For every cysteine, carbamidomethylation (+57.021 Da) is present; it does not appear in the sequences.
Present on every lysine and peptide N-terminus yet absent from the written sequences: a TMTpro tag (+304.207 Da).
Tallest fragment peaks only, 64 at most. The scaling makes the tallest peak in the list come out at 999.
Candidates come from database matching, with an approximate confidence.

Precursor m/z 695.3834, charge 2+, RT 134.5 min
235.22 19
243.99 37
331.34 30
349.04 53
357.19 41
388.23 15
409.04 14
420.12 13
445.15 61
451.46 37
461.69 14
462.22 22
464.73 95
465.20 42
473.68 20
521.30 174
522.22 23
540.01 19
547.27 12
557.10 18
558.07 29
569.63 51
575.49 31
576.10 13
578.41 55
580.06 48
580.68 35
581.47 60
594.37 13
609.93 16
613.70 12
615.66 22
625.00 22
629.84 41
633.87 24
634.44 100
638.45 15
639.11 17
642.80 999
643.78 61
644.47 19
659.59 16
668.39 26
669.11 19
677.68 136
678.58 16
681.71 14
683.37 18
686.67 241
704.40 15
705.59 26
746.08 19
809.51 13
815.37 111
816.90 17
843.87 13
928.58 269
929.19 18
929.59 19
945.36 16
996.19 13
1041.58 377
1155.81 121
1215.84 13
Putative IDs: {"LYSFLLNES": "near certain"}
Modifications: only the fixed ones
Molecular formula: C59[13C]7H101N11[15N]2O19
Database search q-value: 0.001
Organism: Mus musculus
Neutral mass: 1388.752 Da
Peptide ends: one end was not made by the enzyme
Assignments: 349.04 (y3+), 462.22 (y4+), 575.49 (y5+), 581.47 (b2+), 668.39 (b3+), 815.37 (b4+), 928.58 (b5+), 1041.58 (b6+), 1155.81 (b7+), 445.15 (y4-NH3+), 686.67 (precursor-H2O++)

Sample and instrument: Source organism: Mus musculus. Sample details: material: retina; mixed conditions: nine mouse strains at 4, 12 and 18 months, both sexes, plus pooled carrier channel. Protease for the digest: trypsin. For these measurements the instrument was Orbitrap Eclipse and fragmentation was done by CID. Fragment tolerance: 0.5 m/z.